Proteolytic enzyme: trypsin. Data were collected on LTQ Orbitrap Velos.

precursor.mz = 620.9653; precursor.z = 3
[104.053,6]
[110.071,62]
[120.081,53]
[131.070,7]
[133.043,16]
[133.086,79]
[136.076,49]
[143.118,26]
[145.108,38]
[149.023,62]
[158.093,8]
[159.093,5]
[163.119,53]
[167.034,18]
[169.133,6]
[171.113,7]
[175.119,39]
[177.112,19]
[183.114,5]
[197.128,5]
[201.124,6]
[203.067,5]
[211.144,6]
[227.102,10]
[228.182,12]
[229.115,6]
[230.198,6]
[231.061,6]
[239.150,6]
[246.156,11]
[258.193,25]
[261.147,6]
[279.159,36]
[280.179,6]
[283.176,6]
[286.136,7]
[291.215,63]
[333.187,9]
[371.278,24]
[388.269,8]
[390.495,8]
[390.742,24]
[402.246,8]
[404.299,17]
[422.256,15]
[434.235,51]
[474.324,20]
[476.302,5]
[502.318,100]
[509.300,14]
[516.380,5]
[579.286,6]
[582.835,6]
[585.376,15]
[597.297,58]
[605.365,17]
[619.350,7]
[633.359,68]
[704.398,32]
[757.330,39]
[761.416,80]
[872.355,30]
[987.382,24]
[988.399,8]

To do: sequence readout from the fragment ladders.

Precursor record: m/z 620.9653 | charge 3+ | neutral mass 1859.874 Da.

y series, read from the C-terminus, beginning at water plus a proton (19.018):
y1 175.119: +156.101 = R
y2 246.156: +71.037 = A
y3 333.187: +87.031 = S
y4 434.235: +101.048 = T
y5 597.297: +163.062 = Y
y6 757.330: +160.033 = C(+57.02)
y7 872.355: +115.025 = D
y8 987.382: +115.027 = D
Step from the last y ion to MH+: 873.50 = a gap, not read here

Stepping through the b ions from the N-terminus, beginning from a proton (1.007):
b1 258.193: +257.186 = L/I with the terminal +144.10
b2 371.278: +113.085 = L/I
b3 502.318: +131.040 = M
b4 633.359: +131.041 = M
b5 704.398: +71.039 = A
b6 761.416: +57.018 = G

From b 761.416, y 987.382 and the neutral mass: 113.09 = L/I

The assignment is [iTRAQ4plex]-LLMMAGIDDC[Carbamidomethyl]YTSAR, and calculation gives its mass as 1859.870 Da. Caveat: nothing in these steps tells L from I.

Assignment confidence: 0.99
Annotation: 175.119 is y1, 246.156 is y2, 333.187 is y3, 434.235 is y4, 597.297 is y5, 757.330 is y6, 872.355 is y7, 987.382 is y8, 258.193 is b1, 371.278 is b2, 502.318 is b3, 633.359 is b4, 704.398 is b5, 761.416 is b6, 158.093 is y1-NH3, 579.286 is y5-H2O, 230.198 is a1, 474.324 is a3, 605.365 is a4, 143.118 is int GI-CO, 171.113 is int GI, 203.067 is int DD-CO, 231.061 is int DD, 104.053 is immonium M, 133.043 is immonium C(cam), 136.076 is immonium Y, 145.108 is intact tag